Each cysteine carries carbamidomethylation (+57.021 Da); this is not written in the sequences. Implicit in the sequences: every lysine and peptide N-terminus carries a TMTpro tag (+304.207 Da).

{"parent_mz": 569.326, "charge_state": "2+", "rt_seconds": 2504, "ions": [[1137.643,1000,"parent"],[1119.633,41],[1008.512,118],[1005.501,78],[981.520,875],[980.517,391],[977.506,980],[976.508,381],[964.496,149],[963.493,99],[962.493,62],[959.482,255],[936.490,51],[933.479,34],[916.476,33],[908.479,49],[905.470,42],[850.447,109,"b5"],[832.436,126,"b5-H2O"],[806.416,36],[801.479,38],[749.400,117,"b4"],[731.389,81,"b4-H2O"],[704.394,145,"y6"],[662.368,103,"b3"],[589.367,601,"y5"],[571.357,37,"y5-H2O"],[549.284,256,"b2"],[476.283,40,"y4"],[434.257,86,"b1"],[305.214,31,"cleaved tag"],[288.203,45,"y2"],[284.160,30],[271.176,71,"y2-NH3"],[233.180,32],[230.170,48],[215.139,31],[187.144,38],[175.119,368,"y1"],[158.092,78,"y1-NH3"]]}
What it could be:
1. EDLSTLR	almost certain
Modified residues: only the fixed ones; Formula: C42[13C]7H85N11[15N]2O17; Share of listed intensity explained: 46%; Neutral mass: 1136.637 Da; Order not fixed by the main ion series: none

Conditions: Organism of origin: Rattus norvegicus. Sample conditions: material: hippocampus; time: aged (70 weeks old at start); tmt mix: ethanol gavage and water gavage rats; fraction: 14. Protease for the digest: trypsin. Acquired on Q Exactive HF.